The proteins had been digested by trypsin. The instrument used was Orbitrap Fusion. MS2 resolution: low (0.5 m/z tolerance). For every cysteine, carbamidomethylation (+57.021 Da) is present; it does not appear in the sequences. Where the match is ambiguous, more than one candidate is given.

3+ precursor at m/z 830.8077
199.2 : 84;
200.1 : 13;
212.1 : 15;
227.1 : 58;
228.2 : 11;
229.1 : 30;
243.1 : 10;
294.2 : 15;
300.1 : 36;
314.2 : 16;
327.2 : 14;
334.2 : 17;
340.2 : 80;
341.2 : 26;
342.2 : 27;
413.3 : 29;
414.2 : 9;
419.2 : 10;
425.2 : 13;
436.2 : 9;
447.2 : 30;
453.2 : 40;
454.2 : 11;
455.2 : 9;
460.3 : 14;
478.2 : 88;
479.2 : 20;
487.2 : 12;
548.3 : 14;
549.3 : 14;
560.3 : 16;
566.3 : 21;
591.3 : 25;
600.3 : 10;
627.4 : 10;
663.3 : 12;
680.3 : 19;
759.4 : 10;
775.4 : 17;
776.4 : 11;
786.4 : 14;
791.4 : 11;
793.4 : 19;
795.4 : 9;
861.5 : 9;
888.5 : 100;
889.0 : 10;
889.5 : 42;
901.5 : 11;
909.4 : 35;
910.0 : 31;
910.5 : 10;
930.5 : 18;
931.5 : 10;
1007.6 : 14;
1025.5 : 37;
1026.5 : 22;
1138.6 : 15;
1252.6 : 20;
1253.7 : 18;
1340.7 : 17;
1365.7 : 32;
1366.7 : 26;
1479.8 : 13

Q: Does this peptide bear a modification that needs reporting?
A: None.

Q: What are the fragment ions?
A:
| m/z | ion |
|---|---|
| 294.2 | y2 +FK |
| 478.2 | y4 +PS |
| 591.3 | y5 +L |
| 791.4 | y7 +SL |
| 888.5 | y8 +P |
| 1025.5 | y9 +H |
| 1138.6 | y10 +I |
| 1252.6 | y11 +N |
| 627.4 | y11++ |
| 1365.7 | y12 +I |
| 861.5 | y15++ +NQI |
| 909.4 | y16++ +P |
| 227.1 | b2 +IL |
| 340.2 | b3 +I |
| 460.3 | y4-H2O |
| 199.2 | a2 |
| 1007.6 | y9-H2O or b18++ |
| 479.2 | y4 isotope |
| 1026.5 | y9 isotope |
| 1253.7 | y11 isotope |
| 1366.7 | y12 isotope |

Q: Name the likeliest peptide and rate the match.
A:
#1 ILIDAFPNQIINIHPSLLPSFK (almost certain)

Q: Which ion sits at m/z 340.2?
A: The ion b3 accounts for m/z 340.2: the first 3 residues (ILI), charge 1+.

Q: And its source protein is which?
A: Phosphoribosylglycinamide formyltransferase (purN, Q10VW9), residues 142 to 163.